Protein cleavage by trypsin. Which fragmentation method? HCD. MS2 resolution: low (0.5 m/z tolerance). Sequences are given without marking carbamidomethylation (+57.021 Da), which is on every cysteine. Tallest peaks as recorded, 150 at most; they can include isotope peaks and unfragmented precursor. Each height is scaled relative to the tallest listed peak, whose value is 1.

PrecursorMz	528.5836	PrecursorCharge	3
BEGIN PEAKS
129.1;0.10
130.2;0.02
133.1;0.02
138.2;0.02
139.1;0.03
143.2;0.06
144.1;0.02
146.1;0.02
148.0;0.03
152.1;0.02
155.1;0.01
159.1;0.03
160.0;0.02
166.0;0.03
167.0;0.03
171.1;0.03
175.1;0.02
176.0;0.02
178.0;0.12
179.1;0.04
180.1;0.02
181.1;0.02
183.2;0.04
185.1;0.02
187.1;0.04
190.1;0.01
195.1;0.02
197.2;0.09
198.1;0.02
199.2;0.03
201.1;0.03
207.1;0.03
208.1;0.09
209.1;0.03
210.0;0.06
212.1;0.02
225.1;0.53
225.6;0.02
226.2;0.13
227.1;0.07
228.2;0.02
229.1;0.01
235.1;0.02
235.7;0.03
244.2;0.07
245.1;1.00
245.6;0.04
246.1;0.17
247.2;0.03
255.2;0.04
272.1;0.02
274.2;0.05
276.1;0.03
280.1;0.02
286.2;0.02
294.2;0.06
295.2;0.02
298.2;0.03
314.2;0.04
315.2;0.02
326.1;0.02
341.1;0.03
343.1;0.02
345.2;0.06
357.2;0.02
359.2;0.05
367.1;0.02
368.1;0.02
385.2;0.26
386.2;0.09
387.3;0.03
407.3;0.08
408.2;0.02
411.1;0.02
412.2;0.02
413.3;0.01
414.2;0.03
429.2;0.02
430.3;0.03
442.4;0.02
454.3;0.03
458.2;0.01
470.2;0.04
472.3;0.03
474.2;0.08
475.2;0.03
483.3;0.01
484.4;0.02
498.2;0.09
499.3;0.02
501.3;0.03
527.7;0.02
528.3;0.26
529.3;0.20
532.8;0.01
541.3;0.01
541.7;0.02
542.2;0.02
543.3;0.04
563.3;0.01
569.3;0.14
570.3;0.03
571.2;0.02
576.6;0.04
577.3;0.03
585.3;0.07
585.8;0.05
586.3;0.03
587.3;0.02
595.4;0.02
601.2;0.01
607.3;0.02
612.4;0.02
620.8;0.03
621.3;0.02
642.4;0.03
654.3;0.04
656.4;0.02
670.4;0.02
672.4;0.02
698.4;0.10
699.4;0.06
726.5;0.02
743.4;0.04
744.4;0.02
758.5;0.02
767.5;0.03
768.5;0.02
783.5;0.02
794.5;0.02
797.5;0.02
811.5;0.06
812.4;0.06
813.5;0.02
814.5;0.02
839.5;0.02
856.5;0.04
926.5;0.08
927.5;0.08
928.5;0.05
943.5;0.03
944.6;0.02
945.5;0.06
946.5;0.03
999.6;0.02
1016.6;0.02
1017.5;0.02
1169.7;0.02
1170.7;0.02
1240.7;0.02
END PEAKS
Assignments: 148.0 is y1 | 245.1 is y2 | 225.1 is b2 | 385.2 is b3 | 498.2 is b4 | 569.3 is b5 | 698.4 is b6 | 811.5 is b7 | 926.5 is b8 | 1169.7 is b10 | 585.3 is b10++ | 1240.7 is b11 | 620.8 is b11++ | 207.1 is b2-H2O | 208.1 is b2-NH3 | 367.1 is b3-H2O | 197.2 is a2 | 357.2 is a3 | 386.2 is b3 iso1 | 570.3 is b5 iso1 | 1170.7 is b10 iso1
Assignment: SHCIAEIDKDAVPE
ID confidence: very high
Chemical formula: C66H106N18O25S
Theoretical neutral mass: 1582.7297 Da
Precursor mass error: -0.5 ppm
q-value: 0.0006
Measured neutral mass: 1582.729 Da
Cleavage: one end was not made by the enzyme
Stretches of unproven order: S1-H2, K9-D10